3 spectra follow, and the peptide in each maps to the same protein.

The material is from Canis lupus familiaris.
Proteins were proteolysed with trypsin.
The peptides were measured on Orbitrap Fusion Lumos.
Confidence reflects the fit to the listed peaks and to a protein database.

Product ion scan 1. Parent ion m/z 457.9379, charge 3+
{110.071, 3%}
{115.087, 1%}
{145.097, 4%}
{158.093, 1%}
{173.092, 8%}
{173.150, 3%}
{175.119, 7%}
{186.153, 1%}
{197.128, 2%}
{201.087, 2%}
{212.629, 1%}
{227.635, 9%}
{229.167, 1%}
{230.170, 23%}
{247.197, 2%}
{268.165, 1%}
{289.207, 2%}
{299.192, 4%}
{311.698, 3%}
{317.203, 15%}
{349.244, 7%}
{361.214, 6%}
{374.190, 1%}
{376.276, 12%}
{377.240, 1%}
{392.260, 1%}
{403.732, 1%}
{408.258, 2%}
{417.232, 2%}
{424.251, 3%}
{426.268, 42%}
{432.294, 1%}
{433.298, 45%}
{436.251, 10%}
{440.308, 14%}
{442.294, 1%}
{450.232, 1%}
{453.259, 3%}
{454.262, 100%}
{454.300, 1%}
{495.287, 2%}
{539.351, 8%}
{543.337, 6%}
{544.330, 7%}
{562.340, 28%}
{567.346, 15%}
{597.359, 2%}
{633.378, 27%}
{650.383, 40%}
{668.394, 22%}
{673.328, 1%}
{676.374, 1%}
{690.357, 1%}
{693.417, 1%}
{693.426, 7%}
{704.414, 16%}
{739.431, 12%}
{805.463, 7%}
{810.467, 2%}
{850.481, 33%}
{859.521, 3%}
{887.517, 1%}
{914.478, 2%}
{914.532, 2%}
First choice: [TMT6plex]-SHITAAEGK[TMT6plex] (0.99)
What each peak is:
y1	376.276
y2	433.298
y3	562.340
y4	633.378
y5	704.414
y6	805.463
b1	317.203
b2	454.262
b2(2+)	227.635
b3	567.346
b4	668.394
b5	739.431
b6	810.467
y3-H2O	544.330
b2-H2O	436.251
b4-H2O	650.383
b5-H2O(2+)	361.214
a1	289.207
a2	426.268
a3	539.351
internal TA-CO	145.097
internal TA	173.092
internal AE	201.087
imm. H	110.071
cleaved tag	230.170

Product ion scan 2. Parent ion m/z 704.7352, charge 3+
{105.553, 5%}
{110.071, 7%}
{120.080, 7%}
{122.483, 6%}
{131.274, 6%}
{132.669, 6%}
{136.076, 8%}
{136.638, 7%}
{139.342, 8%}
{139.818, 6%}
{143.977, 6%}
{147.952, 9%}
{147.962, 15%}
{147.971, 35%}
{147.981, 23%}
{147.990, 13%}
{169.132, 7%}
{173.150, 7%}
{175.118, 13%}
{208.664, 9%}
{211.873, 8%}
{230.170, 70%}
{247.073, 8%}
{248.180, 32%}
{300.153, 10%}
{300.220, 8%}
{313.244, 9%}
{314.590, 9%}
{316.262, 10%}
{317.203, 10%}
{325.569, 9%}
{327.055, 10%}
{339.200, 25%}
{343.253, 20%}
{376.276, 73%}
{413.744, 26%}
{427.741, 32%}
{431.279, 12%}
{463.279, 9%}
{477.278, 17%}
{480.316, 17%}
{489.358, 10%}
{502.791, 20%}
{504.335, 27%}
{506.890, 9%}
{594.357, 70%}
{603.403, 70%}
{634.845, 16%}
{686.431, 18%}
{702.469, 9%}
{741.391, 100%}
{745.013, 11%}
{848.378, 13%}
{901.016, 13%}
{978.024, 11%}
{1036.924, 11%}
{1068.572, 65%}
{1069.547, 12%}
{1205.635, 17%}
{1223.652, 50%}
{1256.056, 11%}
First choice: [TMT6plex]-LHNM[Oxidation]IVDLDNVVQK[TMT6plex] (0.99)
What each peak is:
y1	376.276
y2	504.335
y3	603.403
y4	702.469
b1	343.253
b2	480.316
b3	594.357
b4	741.391
b5(2+)	427.741
b6(2+)	477.278
b7	1068.572
imm. H	110.071
cleaved tag	230.170

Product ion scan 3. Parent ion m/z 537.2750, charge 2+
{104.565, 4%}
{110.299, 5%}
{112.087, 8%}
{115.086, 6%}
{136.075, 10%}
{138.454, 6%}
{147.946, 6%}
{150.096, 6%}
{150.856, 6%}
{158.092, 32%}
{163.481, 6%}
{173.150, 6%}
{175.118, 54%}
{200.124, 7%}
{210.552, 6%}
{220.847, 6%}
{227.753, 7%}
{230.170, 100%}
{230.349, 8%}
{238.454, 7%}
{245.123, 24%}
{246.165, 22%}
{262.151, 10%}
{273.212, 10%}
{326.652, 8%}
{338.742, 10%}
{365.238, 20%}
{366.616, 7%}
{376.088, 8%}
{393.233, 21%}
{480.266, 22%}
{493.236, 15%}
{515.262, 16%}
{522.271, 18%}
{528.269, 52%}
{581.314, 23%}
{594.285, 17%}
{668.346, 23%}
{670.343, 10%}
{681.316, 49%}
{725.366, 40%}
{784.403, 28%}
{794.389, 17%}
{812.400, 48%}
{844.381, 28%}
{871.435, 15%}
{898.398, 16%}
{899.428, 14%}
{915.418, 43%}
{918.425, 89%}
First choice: [TMT6plex]-YSTSGSSR (0.99)
What each peak is:
y1	175.118
y2	262.151
y5	493.236
y6	594.285
y7	681.316
b1	393.233
b2	480.266
b3	581.314
b4	668.346
b5	725.366
b6	812.400
b7	899.428
y1-NH3	158.092
y2-NH3	245.123
b6-H2O	794.389
a1	365.238
a6	784.403
a7	871.435
precursor-H2O(2+)	528.269
imm. R-NH3	112.087
imm. Y	136.075
cleaved tag	230.170

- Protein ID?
  MICOS complex subunit MIC60 (IMMT, A0A8C0ML82).

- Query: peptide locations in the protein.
  YSTSGSSR (33-40), SHITAAEGK (323-331), LHNMIVDLDNVVQK (332-345).

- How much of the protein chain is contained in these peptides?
  31 of 788 amino acid residues (4%).